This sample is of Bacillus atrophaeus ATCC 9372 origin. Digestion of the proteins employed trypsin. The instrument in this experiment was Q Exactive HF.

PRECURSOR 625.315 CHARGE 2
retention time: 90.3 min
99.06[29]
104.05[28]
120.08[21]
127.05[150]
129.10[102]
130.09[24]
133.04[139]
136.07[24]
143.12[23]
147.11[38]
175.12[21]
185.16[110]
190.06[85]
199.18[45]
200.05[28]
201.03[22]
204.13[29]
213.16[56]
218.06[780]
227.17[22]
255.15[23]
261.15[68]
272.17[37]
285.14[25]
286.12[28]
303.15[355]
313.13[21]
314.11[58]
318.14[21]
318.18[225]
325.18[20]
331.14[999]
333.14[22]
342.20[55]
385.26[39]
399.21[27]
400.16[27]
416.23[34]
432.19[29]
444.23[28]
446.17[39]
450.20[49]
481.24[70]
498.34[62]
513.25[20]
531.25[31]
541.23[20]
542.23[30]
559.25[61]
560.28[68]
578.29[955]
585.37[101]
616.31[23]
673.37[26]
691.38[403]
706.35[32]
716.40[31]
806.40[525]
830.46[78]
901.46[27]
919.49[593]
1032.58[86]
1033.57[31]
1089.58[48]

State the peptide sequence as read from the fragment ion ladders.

Precursor neutral mass is 1248.615 Da (m/z 625.315, charge state 2+).

Here is the y series, read from the C-terminus and starting from water plus a proton (19.018):
y1 147.11: +128.09 = K
y2 204.13: +57.02 = G
y3 261.15: +57.02 = G
y4 318.18: +57.03 = G
y5 481.24: +163.06 = Y
y6 578.29: +97.05 = P
y7 691.38: +113.09 = L/I
y8 806.40: +115.02 = D
y9 919.49: +113.09 = L/I
y11 1089.58: +170.09 = possibly A + V, or G + L/I
Delta (MH+ - last y): 160.04 = C(+57.02)

b ions: N-terminus first, starting mass one proton (1.007):
b2 218.06: +217.05 = possibly C(+57.02) + G
b3 331.14: +113.08 = L/I
b4 444.23: +113.09 = L/I
b5 559.25: +115.02 = D

Given the precursor mass, the b ion at 218.06 and the y ion at 1089.58 break bonds that are 57.01 apart: G

C[Carbamidomethyl]GIIDLPYGGGK matches; calculated mass 1248.617 Da. These steps cannot tell L from I.

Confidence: 0.99
What each peak is:
* 129.10 = y1-H2O
* 130.09 = y1-NH3
* 133.04 = a1
* 136.07 = immonium Y
* 147.11 = y1
* 190.06 = a2
* 199.18 = int II-CO
* 200.05 = b2-H2O
* 204.13 = y2
* 218.06 = b2
* 227.17 = int II
* 261.15 = y3
* 303.15 = a3
* 313.13 = b3-H2O
* 318.14 = int PYG
* 318.18 = y4
* 331.14 = b3
* 416.23 = a4
* 432.19 = int PYGGG
* 444.23 = b4
* 481.24 = y5
* 531.25 = a5
* 559.25 = b5
* 578.29 = y6
* 616.31 = precursor-H2O^2+
* 691.38 = y7
* 806.40 = y8
* 919.49 = y9
* 1089.58 = y11
Further peaks fit a co-eluting peptide: VIEVKDDGSVNMSLLPR (3+), giving y1 175.12, b2 213.16, y2 272.17, b3 342.20, y3 385.26, y4 498.34, y5 585.37, y7 830.46